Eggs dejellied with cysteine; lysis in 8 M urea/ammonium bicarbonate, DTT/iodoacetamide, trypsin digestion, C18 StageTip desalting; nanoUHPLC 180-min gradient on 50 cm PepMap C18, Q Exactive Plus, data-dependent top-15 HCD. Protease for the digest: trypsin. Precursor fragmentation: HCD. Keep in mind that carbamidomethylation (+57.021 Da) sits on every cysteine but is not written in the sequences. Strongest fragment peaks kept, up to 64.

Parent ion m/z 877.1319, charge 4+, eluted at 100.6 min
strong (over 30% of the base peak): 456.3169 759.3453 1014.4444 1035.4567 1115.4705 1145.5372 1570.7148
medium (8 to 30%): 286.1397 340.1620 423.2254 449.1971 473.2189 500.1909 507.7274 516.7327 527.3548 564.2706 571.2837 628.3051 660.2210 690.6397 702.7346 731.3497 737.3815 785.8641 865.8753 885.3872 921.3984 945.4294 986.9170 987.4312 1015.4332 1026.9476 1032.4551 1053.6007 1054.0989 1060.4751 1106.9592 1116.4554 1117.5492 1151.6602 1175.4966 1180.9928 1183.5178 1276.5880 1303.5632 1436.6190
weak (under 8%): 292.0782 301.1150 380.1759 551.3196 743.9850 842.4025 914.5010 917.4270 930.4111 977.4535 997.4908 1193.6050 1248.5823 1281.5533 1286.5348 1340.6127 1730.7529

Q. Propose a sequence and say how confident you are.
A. RVEADGMWSLMCPNQCPGLQDCYGEKFEK
Est. probability: 99%

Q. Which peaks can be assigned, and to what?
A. y_3 = 423.2254; y_4 = 551.3196; y_6 = 737.3815; y_8 = 1060.4751; y_9 = 1175.4966; y_10 = 1303.5632; y_13 = 1570.7148; y_13 2+ = 785.8641; y_14 = 1730.7529; y_14 2+ = 865.8753; y_17 2+ = 1035.4567; y_17 3+ = 690.6397; y_18 2+ = 1115.4705; y_18 3+ = 743.9850; y_19 2+ = 1180.9928; b_5 = 571.2837; b_6 = 628.3051; b_7 = 759.3453; b_7 2+ = 380.1759; b_8 = 945.4294; b_8 2+ = 473.2189; b_9 = 1032.4551; b_9 2+ = 516.7327; b_10 = 1145.5372; b_11 = 1276.5880; b_12 = 1436.6190; y_10-NH3 = 1286.5348; y_15-NH3 2+ = 921.3984; y_17-NH3 2+ = 1026.9476; y_18-NH3 2+ = 1106.9592; b_9-H2O = 1014.4444; b_9-NH3 = 1015.4332; b_9-H2O 2+ = 507.7274; b_10-H2O 2+ = 564.2706; a_7 = 731.3497; a_8 = 917.4270; a_10 = 1117.5492; a_11 = 1248.5823; internal MC = 292.0782; internal PNQ = 340.1620; internal CPNQ = 500.1909

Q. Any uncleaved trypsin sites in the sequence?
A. 2: after R1 and K26.

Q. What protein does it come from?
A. Ribonucleoside-diphosphate reductase (NEMVEDRAFT_v1g158066, A7RFW8), residues 351 to 379.